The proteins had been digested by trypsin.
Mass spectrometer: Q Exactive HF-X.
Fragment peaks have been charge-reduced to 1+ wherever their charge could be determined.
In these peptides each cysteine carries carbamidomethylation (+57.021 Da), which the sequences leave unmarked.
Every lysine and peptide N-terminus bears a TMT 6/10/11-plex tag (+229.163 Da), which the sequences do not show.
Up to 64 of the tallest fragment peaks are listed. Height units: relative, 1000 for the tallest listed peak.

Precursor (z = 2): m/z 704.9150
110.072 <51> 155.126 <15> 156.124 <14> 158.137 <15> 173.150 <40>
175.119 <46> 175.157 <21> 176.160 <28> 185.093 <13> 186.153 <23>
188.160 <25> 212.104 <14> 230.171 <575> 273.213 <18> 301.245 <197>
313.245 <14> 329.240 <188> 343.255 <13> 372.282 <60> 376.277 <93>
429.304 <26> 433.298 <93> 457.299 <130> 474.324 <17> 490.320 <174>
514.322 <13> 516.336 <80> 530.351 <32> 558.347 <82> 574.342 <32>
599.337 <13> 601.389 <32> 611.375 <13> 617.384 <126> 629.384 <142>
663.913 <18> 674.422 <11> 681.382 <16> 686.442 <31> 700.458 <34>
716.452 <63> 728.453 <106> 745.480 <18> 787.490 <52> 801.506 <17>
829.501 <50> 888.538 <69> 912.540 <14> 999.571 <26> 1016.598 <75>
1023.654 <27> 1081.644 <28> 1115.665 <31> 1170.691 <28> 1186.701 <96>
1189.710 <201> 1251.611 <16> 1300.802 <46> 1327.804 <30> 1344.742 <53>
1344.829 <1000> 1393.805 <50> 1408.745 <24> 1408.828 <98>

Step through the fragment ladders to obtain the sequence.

With a charge of 2+, the precursor at m/z 704.9150 amounts to 1407.815 Da as a neutral molecule.

y series, C-terminal residue first, counted from water plus a proton (19.018):
y1 376.277: +357.259 = K(+229.16)
y2 433.298: +57.021 = G
y4 681.382: +248.084 = tentatively M(+15.99) + T, order unknown
Difference between MH+ and the last y ion: 727.44 = a gap, not read here

b ladder as read from the N-terminus, with a proton (1.007) as the base:
b1 329.240: +328.233 = V with the terminal +229.16
b2 457.299: +128.059 = Q
b3 558.347: +101.048 = T
b4 629.384: +71.037 = A
b5 728.453: +99.069 = V
b6 829.501: +101.048 = T
How far from the last b ion to MH+ minus water? 561.31 = a gap, not read here

b 829.501 plus y 433.298 differs from the neutral mass plus two protons by 147.03 = M(+15.99)

Result: VQTAVTM[+15.9949]GK, 1407.816 Da (calculated).

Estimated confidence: 99%
Identified fragments: {"whole tag": 230.171, "a1": 301.245, "b1": 329.240, "b4": 629.384, "b2": 457.299, "y4-CH4SO": 617.384, "b5": 728.453, "parent": 1408.828, "y2": 433.298, "y1": 376.277, "b3": 558.347, "y3-CH4SO": 516.336, "y8-CH4SO": 1016.598, "y7-CH4SO": 888.538, "y5-CH4SO": 716.452, "y6-CH4SO": 787.490, "b6": 829.501, "a5": 700.458, "a4": 601.389, "a3": 530.351, "a2": 429.304, "a6": 801.506, "y4": 681.382, "b7-CH4SO": 912.540, "b4-H2O": 611.375}